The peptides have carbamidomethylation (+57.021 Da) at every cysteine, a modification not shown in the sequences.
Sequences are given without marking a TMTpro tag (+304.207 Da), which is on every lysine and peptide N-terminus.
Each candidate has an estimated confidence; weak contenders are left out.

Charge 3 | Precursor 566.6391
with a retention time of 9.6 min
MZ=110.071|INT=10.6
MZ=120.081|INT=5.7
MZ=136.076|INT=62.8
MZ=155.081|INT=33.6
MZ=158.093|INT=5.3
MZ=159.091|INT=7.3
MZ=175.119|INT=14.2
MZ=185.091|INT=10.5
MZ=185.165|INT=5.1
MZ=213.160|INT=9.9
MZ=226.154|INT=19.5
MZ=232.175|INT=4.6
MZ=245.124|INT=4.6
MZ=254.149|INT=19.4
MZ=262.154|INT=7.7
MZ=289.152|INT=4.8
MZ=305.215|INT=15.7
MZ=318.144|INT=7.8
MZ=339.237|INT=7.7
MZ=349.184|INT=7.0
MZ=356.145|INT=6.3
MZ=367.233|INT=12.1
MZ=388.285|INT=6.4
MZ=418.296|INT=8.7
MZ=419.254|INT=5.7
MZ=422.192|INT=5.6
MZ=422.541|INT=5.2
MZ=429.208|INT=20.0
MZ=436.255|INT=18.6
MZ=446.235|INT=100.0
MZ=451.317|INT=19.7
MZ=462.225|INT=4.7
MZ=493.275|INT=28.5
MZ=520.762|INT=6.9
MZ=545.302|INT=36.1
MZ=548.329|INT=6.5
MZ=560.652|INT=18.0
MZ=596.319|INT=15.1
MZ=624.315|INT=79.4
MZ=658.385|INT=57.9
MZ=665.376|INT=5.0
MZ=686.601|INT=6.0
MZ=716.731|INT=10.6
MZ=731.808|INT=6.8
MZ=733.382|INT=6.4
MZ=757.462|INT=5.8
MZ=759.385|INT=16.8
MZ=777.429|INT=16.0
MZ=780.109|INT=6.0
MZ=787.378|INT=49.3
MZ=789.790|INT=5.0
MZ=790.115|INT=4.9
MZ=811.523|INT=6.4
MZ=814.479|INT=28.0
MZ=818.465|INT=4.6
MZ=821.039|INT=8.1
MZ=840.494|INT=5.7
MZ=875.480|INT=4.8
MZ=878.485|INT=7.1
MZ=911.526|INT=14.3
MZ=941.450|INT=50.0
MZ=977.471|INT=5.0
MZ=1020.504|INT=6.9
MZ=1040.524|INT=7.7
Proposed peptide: MGMYPGVLVPSSR
ID confidence: 0.99
Precursor mass error: -0.6 ppm
Matched intensity: 73%
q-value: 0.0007
Source protein: Arylsulfatase A (ARSA, P15289)
Position in protein: 85-97
Protein's organism: Homo sapiens
Precursor neutral mass: 1696.895 Da
Residues whose order the peaks leave open: none
Identified fragments: immonium Y (136.076) | internal PG (155.081) | y1-17 (158.093) | y1 (175.119) | internal PS (185.091) | internal VL-28 (185.165) | internal VL (213.160) | y2-17 (245.124) | internal PGV (254.149) | y2 (262.154) | whole tag (305.215) | internal YPG (318.144) | y3 (349.184) | internal PGVL (367.233) | y4-17 (429.208) | b1 (436.255) | y4 (446.235) | b2 (493.275) | y5 (545.302) | a3 (596.319) | b3 (624.315) | y6 (658.385) | y7 (757.462) | a4 (759.385) | b4 (787.378) | y8 (814.479) | y9 (911.526) | b6 (941.450) | b7 (1040.524)

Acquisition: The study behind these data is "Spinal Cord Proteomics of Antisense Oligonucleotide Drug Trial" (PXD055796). Taxonomy: Homo sapiens. Sample details: run type: fraction series; material: spinal cord tissue; extract: high-pH reversed-phase peptide fraction; fraction: 23. Cleaved with trypsin. Fragmentation by HCD; spectra measured on Orbitrap Astral.